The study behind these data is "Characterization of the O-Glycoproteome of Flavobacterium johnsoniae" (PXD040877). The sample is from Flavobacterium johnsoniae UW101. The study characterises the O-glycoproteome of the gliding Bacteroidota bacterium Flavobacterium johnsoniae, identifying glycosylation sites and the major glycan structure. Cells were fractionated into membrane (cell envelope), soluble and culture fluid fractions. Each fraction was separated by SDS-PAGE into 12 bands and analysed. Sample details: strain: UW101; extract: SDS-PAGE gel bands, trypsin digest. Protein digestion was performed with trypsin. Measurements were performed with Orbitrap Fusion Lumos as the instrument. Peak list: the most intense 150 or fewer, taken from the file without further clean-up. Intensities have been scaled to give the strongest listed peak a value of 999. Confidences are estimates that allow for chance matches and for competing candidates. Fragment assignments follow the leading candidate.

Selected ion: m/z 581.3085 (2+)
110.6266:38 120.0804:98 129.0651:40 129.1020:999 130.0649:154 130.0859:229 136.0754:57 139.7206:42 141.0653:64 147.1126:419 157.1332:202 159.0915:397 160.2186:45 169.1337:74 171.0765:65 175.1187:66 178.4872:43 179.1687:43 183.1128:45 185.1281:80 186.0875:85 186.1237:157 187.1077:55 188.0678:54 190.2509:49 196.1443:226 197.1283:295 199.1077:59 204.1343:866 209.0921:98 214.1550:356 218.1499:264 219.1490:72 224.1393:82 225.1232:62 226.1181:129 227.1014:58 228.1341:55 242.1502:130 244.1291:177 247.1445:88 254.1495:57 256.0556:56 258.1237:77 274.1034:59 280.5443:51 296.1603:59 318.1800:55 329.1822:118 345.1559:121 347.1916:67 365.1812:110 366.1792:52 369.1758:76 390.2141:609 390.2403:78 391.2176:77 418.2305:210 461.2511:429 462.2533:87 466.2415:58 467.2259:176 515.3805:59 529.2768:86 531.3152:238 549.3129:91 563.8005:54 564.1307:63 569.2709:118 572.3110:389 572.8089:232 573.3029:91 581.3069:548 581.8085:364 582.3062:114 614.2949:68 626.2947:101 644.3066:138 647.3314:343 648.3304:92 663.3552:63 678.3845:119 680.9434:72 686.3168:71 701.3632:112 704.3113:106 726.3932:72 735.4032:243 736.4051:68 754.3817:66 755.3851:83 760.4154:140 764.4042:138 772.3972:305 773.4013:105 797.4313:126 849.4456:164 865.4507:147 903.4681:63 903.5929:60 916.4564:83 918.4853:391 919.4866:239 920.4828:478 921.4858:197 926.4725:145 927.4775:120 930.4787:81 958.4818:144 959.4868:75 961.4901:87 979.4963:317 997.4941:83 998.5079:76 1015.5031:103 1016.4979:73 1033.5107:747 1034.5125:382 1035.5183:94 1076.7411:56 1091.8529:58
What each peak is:
mz,ion
129.1020,y1-H2O
130.0859,y1-NH3
147.1126,y1
159.0915,Imm-W
186.1237,y2-H2O
187.1077,y2-NH3
204.1343,y2
226.1181,b2-H2O
227.1014,b2-NH3
244.1291,b2
274.1034,internal DGT
390.2141,y3
391.2176,y3 M+1
461.2511,y4
462.2533,y4 M+1
581.3069,prec^2
581.8085,prec^2 M+1
582.3062,prec^2 M+2
647.3314,y5
648.3304,y5 M+1
701.3632,b6
760.4154,y6
772.3972,b7
773.4013,b7 M+1
918.4853,y8
919.4866,y8 M+1
930.4787,a8
958.4818,b8
959.4868,b8 M+1
997.4941,b9-H2O
1015.5031,b9
1016.4979,b9 M+1
1033.5107,y9
1034.5125,y9 M+1
1035.5183,y9 M+2
Proposed peptides:
1. KDGTLWAWGK (prob. 99%)
Chemical formula: C55H80N14O14
Monoisotopic mass: 1160.5978 Da
Error: +4.0 ppm
Share of listed intensity explained: 49%
Cleavages seen: 8 of 9
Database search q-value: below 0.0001
Organism: Flavobacterium johnsoniae
Order not shown by the fragments: G3-T4
Another precursor seems to contribute: QLANGFLAEAK, charge 2, m/z 581.32; its peaks: y2 218.1499, b2 242.1502, y3 347.1916, y4 418.2305, y5 531.3152, y6 678.3845, y7 735.4032, y8 849.4456, y9 920.4828